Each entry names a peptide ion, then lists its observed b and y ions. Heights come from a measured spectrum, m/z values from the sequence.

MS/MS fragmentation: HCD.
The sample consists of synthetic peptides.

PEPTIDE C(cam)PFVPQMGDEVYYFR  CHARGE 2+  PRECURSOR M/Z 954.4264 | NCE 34
175.119	10	y1
258.091	12	b2
405.159	100	b3
485.251	3	y3
504.228	12	b4
648.314	3	y4
702.816	1	y11^2
729.339	2	b6
747.382	5	y5
876.425	13	y6
1048.473	6	y8
1179.514	10	y9
1307.573	3	y10
1404.625	100	y11
1503.694	5	y12
1650.762	3	y13

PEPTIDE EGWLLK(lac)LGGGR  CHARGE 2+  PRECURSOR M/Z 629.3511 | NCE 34
175.119	21	y1
187.071	4	b2
232.140	3	y2
289.162	9	y3
346.183	48	y4
373.151	31	b3
386.737	3	y7^2
443.279	2	y8^2
459.267	63	y5
486.235	12	b4
599.319	5	b5
659.383	93	y6
772.468	100	y7
799.435	2	b6
885.552	63	y8
1071.631	5	y9
1128.652	2	y10

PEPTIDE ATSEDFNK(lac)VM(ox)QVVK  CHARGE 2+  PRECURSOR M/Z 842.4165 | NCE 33
147.113	100	y1
173.092	17	b2
246.181	32	y2
345.250	17	y3
473.308	11	y4
504.194	10	b5
620.344	33	y5
719.412	29	y6
919.528	22	y7
1033.571	16	y8
1295.666	22	y10

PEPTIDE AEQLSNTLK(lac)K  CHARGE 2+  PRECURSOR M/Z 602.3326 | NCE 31
147.113	41	y1
201.087	60	b2
329.146	69	b3
338.205	1	y5^2
347.229	52	y2
381.721	4	y6^2
438.263	1	y7^2
442.230	4	b4
460.313	15	y3
502.293	3	y8^2
529.262	7	b5
529.280	7	b9^2
561.361	12	y4
643.305	1	b6
675.404	21	y5
762.436	100	y6
875.520	59	y7
1003.578	22	y8
1132.621	1	y9